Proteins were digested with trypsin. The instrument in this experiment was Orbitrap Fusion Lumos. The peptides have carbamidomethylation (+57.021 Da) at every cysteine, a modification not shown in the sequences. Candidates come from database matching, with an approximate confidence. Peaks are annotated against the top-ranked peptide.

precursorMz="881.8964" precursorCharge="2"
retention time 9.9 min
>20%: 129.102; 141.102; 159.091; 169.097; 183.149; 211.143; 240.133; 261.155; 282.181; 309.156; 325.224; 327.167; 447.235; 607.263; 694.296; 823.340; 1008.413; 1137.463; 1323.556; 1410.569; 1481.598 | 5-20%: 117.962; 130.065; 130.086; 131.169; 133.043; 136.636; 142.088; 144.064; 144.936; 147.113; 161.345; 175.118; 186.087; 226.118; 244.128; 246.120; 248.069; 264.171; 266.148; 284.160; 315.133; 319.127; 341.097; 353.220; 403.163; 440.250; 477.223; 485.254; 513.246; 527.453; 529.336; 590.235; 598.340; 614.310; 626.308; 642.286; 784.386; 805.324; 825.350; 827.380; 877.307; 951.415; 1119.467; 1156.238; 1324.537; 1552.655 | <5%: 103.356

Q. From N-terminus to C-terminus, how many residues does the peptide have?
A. It contains 15 residues.

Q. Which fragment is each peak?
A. y1 at 147.11, y2 at 261.16, y3 at 447.24, y4 at 607.26, y5 at 694.30, y6 at 823.34, y7 at 951.42, y8 at 1008.41, y9 at 1137.46, y10 at 1323.56, y11 at 1410.57, y12 at 1481.60, y13 at 1552.66, y14^2 at 825.35, b2 at 211.14, b3 at 282.18, b4 at 353.22, b5 at 440.25, y1-18 at 129.10, y1-17 at 130.09, y2-17 at 244.13, y4-17 at 590.24, y6-18 at 805.32, y9-18 at 1119.47, b3-18 at 264.17, a2 at 183.15, a4 at 325.22, internal-PA-28 at 141.10, internal-PA at 169.10, internal-GQ at 186.09, internal-PAA at 240.13, internal-SC at 248.07, internal-PAAS at 327.17, internal-SWE at 403.16, internal-PAASW at 513.25, internal-PAASWE at 642.29, C(cam) immonium at 133.04, W immonium at 159.09

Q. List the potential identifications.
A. LPAASWEGQESCWNK - 99%

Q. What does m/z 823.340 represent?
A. m/z 823.340 is identified as y6, representing the last 6 residues (ESCWNK), charge 1+.

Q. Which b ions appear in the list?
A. b2, b3, b4 and b5.